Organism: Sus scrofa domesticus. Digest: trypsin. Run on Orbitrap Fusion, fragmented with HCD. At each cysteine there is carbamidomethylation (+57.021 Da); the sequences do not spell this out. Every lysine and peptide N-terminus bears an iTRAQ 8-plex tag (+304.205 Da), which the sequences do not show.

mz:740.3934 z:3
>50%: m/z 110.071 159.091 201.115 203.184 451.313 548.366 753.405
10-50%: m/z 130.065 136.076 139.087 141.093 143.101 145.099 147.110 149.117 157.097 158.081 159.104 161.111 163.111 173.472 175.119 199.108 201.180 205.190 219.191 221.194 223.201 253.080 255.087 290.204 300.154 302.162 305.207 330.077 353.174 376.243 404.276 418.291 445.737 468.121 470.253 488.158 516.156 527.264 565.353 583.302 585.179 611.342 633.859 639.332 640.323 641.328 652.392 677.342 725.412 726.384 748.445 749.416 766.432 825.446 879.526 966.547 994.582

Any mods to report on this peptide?
No modification to report.

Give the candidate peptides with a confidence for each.
YDGIHYLDIVDCK
Reliability: confident

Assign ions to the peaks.
110.07 immonium H | 136.08 immonium Y | 445.74 b5++ | 451.31 y1 | 527.26 b6++ | 583.30 b2 | 611.34 y2 | 640.32 b3 | 641.33 b8++ | 725.41 a4 | 726.38 y3 | 753.41 b4 | 825.45 y4

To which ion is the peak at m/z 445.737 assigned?
m/z 445.737 represents b5++, namely the first 5 residues (YDGIH), charge 2+.

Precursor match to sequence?
The computed m/z is 740.3924; the error is therefore +1.4 ppm.

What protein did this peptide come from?
Titin (A0A8D0P1X1), residues 1841 to 1853; number of other genes with the same peptide: 31.